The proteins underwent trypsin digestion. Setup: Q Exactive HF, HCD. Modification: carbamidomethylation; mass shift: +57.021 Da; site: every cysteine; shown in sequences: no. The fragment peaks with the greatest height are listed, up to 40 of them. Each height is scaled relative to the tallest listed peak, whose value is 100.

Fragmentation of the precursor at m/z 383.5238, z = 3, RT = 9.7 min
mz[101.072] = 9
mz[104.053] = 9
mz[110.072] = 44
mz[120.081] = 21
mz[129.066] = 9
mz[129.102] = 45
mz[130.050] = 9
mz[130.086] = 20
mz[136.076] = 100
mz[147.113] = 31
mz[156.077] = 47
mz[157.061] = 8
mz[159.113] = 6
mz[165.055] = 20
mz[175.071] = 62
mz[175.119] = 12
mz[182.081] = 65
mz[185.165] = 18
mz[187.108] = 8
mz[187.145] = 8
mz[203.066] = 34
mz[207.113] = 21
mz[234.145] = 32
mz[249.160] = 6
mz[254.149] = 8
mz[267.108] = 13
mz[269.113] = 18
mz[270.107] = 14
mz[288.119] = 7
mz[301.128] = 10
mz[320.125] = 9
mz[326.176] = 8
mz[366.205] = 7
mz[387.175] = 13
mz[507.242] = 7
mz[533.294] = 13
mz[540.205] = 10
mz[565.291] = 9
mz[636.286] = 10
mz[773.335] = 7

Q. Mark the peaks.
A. immonium H (110.072), y1-H2O (129.102), y1-NH3 (130.086), immonium Y (136.076), y1 (147.113), a2 (185.165), y2 (234.145), internal ETG-H2O (270.107), internal ETG (288.119), y7++ (387.175), y5 (507.242), y6 (636.286)

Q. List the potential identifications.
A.
1. VLYHETGDSK | almost certain, 99%

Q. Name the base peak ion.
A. m/z 136.076 is immonium Y: the immonium ion of tyrosine.

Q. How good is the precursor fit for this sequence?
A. Theoretical m/z 383.5243; mass error -1.2 ppm.

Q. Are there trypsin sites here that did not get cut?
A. No.

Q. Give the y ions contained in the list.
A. y1, y2, y5, y6 and y7.